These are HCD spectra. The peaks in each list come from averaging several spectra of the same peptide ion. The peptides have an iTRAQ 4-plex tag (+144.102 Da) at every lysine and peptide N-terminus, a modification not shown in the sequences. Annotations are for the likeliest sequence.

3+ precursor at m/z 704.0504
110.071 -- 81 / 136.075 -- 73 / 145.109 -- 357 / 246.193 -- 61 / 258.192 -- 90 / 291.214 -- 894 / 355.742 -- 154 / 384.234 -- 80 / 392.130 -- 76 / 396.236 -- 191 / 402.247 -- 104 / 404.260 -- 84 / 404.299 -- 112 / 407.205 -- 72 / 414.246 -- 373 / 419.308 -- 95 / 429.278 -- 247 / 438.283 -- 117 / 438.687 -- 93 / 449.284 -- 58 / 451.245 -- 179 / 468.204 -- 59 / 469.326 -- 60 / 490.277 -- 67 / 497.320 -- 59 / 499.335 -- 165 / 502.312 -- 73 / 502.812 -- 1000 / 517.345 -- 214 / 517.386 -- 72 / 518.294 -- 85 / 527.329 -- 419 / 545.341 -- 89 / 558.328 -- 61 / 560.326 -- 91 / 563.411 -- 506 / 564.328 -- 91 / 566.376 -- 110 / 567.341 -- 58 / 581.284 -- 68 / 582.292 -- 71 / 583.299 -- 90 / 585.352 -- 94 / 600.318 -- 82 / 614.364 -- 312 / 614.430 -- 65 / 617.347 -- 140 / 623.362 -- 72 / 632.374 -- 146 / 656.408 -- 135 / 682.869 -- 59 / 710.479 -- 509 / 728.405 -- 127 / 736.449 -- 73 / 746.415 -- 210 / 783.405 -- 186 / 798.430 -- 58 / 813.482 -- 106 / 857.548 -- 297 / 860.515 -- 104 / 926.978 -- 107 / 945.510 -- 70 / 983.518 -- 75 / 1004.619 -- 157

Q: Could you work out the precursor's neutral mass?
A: The value is 2109.129 Da, the product of (m/z − 1.00728) and 3.

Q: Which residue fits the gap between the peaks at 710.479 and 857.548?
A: A gap of 147.069 fits phenylalanine (F), residue mass 147.068.

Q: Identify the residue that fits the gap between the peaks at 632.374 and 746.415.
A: A gap of 114.041 fits asparagine (N), residue mass 114.043.

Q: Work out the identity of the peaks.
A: whole tag at 145.109, b1 at 258.192, y1 at 291.214, y3++ at 355.742, a3 at 404.260, b3-H2O at 414.246, y4++ at 429.278, y5++ at 502.812, a4 at 517.345, b4-H2O at 527.329, b4 at 545.341, y6++ at 560.326, y2 at 563.411, int(FFK) at 567.341, b5-H2O at 614.364, y7++ at 617.347, b5 at 632.374, y8++ at 682.869, y3 at 710.479, b6-H2O at 728.405, b6 at 746.415, y10++ at 783.405, y4 at 857.548, y13++ at 926.978, y5 at 1004.619

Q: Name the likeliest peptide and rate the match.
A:
1. LSSISNMNDFFFKK: 0.99

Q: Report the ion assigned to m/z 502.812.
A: Assignment for m/z 502.812: y5++, i.e. the last 5 residues (FFFKK), charge 2+.

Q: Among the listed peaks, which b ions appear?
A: b1, b4, b5 and b6.

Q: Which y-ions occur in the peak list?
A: y1, y2, y3, y4, y5, y6, y7, y8, y10 and y13.